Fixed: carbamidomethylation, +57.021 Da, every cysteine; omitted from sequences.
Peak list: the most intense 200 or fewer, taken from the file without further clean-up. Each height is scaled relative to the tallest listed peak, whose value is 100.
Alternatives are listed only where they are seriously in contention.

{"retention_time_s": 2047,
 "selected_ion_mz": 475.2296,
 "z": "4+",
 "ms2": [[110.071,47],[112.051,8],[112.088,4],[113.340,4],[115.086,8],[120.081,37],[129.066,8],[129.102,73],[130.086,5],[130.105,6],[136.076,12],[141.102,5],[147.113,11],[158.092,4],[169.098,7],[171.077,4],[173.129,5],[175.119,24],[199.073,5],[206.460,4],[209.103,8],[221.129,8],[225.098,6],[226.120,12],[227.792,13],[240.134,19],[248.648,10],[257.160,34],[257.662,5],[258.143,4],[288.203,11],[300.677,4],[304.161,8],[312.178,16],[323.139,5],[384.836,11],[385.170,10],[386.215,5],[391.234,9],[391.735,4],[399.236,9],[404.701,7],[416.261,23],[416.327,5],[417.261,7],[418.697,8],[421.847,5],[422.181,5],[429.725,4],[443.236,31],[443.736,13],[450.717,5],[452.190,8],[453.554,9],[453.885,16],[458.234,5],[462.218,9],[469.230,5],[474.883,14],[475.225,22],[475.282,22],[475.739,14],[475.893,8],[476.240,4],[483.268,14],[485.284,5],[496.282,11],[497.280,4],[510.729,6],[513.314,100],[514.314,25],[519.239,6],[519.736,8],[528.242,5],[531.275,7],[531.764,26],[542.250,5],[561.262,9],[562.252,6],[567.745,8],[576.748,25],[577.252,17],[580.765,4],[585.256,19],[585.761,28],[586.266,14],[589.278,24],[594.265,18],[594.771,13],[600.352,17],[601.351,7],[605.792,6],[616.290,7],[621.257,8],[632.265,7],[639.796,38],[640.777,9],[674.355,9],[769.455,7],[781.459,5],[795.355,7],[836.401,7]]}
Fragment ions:
y1 +R: 175.119
y2 +I: 288.203
y3 +Q: 416.261
y4 +P: 513.314
y4++: 257.160
y5 +S: 600.352
y5++: 300.677
b2 +EK: 258.143
b9++: 528.242
y1-NH3: 158.092
y3-NH3: 399.236
y4-NH3: 496.282
y4-NH3++: 248.648
b2-H2O: 240.134
b7-H2O++: 418.697
b8-H2O++: 462.218
b9-H2O++: 519.239
b10-H2O++: 576.748
b11-H2O++: 640.777
Imm-H: 110.071
Imm-R-NH3: 112.088
y4++ 13C: 257.662
y3 13C: 417.261
y4 13C: 514.314
b9-H2O++ 13C: 519.736
b10-H2O++ 13C: 577.252
y5 13C: 601.351
Ranking:
1. EKKEDSHSNDQSPQIR (prob. 99%)
Elemental formula: C76H124N26O31
Calculated monoisotopic mass: 1896.8926 Da
Explained intensity: 35%
Bonds covered: 7 of 15
From protein: Echinoderm microtubule-associated protein-like 4 (Eml4, Q3UMY5)
Taxon: Mus musculus
Precursor neutral mass: 1896.889 Da
Order not fixed by the main ion series: E1-K2, K3-N9, D10-Q11

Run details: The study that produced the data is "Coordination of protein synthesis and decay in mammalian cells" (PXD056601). The biological source of the sample is Mus musculus. Protease used: trypsin. Instrument: Orbitrap Exploris 480, HCD.